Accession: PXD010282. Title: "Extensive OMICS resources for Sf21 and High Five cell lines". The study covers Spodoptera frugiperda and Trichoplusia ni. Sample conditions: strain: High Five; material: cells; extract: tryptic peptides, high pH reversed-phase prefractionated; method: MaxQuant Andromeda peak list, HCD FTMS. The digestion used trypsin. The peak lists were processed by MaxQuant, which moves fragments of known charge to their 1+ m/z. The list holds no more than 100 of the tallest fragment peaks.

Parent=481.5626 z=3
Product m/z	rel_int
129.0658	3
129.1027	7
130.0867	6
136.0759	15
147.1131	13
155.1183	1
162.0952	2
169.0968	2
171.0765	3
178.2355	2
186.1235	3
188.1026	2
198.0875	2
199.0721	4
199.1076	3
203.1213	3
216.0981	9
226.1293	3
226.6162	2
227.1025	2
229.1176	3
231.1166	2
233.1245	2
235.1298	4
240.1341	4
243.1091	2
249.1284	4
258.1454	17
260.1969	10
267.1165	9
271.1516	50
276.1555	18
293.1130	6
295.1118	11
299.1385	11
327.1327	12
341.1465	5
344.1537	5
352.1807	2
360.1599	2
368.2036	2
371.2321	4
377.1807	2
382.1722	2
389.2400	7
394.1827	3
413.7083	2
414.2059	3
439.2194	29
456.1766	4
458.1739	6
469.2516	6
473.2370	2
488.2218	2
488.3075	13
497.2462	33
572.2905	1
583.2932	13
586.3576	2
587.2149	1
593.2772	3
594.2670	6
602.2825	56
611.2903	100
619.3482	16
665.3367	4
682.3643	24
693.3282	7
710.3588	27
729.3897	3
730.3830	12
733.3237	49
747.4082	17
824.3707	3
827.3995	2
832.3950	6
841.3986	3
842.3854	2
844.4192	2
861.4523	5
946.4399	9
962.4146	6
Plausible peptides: {"RNPENVMYYEK": "high, 99%"}
PTMs: none; Formula: C63H95N17O20S; Calculated mass: 1441.6660 Da; Matched intensity: 76%; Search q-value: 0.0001; Species: Trichoplusia ni; Observed mass: 1441.666 Da; Stretches of unproven order: R1-N2
Labelled peaks:
ion	m/z
y1	147.1131
y2	276.1555
y3	439.2194
y4	602.2825
y5	733.3237
y6	832.3950
y7	946.4399
b2	271.1516
b3	368.2036
b4	497.2462
b4(2+)	249.1284
b5	611.2903
b6	710.3588
b7	841.3986
y1-H2O	129.1027
y1-NH3	130.0867
y2-H2O	258.1454
b5-H2O	593.2772
b5-NH3	594.2670
b6-NH3	693.3282
b7-NH3	824.3707
a4	469.2516
a5	583.2932
a6	682.3643
internal PE-CO	199.1076
internal VM-CO	203.1213
internal PE	227.1025
internal VM	231.1166
internal MY-CO	267.1165
internal YE	293.1130
internal MY	295.1118
internal YY-CO	299.1385
internal YY	327.1327
internal NPE	341.1465
internal VMY	394.1827
internal YYE	456.1766
internal MYY	458.1739
internal MYYE	587.2149
imm(Y)	136.0759